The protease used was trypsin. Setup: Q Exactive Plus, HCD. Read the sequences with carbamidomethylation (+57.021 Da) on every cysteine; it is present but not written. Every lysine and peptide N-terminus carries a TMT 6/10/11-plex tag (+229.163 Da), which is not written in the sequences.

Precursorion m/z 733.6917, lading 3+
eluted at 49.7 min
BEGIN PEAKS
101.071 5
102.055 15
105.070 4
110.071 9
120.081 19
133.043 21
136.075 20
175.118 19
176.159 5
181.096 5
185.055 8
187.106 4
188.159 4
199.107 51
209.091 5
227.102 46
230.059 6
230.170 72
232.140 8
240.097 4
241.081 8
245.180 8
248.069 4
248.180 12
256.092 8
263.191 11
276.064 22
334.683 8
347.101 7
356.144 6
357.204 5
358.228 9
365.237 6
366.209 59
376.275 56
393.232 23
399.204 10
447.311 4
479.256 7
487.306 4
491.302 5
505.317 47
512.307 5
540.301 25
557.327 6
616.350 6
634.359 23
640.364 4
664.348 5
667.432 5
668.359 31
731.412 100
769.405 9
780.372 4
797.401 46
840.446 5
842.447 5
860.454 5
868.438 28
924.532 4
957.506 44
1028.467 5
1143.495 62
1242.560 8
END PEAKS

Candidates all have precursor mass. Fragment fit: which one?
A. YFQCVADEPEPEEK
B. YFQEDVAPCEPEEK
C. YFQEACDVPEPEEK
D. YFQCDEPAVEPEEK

C
Matched b and y ion counts: 12 for A, 10 for B, 16 for C and 9 for D.

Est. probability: 0.99
Fragment ions: 376.275 [y1 +K] | 505.317 [y2 +E] | 634.359 [y3 +E] | 731.412 [y4 +P] | 366.209 [y4^2] | 860.454 [y5 +E] | 957.506 [y6 +P] | 479.256 [y6^2] | 393.232 [b1 +Y] | 540.301 [b2 +F] | 668.359 [b3 +Q] | 797.401 [b4 +E] | 868.438 [b5 +A] | 1028.467 [b6 +C] | 1143.495 [b7 +D] | 1242.560 [b8 +V] | 487.306 [y2-18] | 616.350 [y3-18] | 357.204 [y4-18^2] | 842.447 [y5-18] | 780.372 [b4-17] | 365.237 [a1] | 512.307 [a2] | 640.364 [a3] | 769.405 [a4] | 840.446 [a5] | 199.107 [int PE-28] | 209.091 [int PE-18] | 227.102 [int PE] | 248.069 [int CD-28] | 276.064 [int CD] | 347.101 [int ACD] | 356.144 [int EPE] | 101.071 [imm(Q)] | 102.055 [imm(E)] | 120.081 [imm(F)] | 133.043 [imm(C(cam))] | 136.075 [imm(Y)] | 230.170 [cleaved tag]